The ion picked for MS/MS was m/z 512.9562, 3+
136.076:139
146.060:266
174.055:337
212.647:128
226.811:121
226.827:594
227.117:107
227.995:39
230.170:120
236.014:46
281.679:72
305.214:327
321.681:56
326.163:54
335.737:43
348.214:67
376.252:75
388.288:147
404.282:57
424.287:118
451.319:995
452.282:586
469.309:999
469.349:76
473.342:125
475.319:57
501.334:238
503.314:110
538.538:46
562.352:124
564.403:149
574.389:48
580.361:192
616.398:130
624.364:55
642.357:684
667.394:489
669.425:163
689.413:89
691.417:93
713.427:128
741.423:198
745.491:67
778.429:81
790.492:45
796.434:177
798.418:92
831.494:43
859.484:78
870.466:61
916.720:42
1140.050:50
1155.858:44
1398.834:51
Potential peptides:
1) [+304.2071]-FW[+3.9949]VESEK[+304.2071] (0.90)
Mods: a TMTpro tag on the N-terminus, oxidation to kynurenine on W2 and a TMTpro tag on K7 | Chemical formula: C59[13C]14H111N11[15N]4O20 | Monoisotopic mass: 1535.8481 Da | Bond coverage: 6 of 6 | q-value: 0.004 | Measured neutral mass: 1535.847 Da | Order taken from the database: none
Annotated peaks:
- 451.319: y1
- 580.361: y2
- 667.394: y3
- 796.434: y4
- 452.282: b1
- 642.357: b2
- 741.423: b3
- 870.466: b4
- 562.352: y2-H2O
- 281.679: y2-H2O(2+)
- 778.429: y4-H2O
- 424.287: a1
- 713.427: a3
- 305.214: tag ion

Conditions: Enzyme: trypsin. The data come from Orbitrap Fusion Lumos.